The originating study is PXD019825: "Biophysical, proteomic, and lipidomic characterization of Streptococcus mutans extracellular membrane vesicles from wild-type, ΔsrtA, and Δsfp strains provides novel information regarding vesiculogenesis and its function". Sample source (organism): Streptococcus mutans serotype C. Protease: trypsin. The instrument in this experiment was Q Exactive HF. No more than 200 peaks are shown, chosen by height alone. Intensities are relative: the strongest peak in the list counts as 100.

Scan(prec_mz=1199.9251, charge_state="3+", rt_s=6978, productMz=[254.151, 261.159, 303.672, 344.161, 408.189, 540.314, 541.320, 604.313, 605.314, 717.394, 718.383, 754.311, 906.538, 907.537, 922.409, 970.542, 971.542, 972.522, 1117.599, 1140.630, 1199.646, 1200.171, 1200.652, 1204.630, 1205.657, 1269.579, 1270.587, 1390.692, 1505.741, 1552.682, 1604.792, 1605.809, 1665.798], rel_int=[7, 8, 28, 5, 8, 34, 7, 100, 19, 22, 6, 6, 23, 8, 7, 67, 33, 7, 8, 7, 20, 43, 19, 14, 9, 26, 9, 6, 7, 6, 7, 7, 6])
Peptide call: IFSPAPAHFGEDPNANTNIVDWSFPGVLPVM[+15.9949]NK, fairly high
Modified residues: oxidation on M31
Theoretical neutral mass: 3596.7398 Da
Error: +3.8 ppm
Intensity explained: 72%
Bonds covered: 11 of 32
Species: Streptococcus mutans
Neutral mass: 3596.753 Da
Residues whose order the peaks leave open: I1-F2, S3-D12, P13-I19, P25-V27, P29-V30, M31-K33
What each peak is: y3 408.189, y5 604.313, y6 717.394, y9 970.542, y10 1117.599, y11 1204.630, y12 1390.692, y13 1505.741, y14 1604.792, b2 261.159, b12 1269.579, y5-CH4SO 540.314, y9-CH4SO 906.538, y11-CH4SO 1140.630, int PGV 254.151, int PVM[+15.9949] 344.161, y5-CH4SO M+1 541.320, y5 M+1 605.314, y9-CH4SO M+1 907.537, y9 M+1 971.542, b12 M+1 1270.587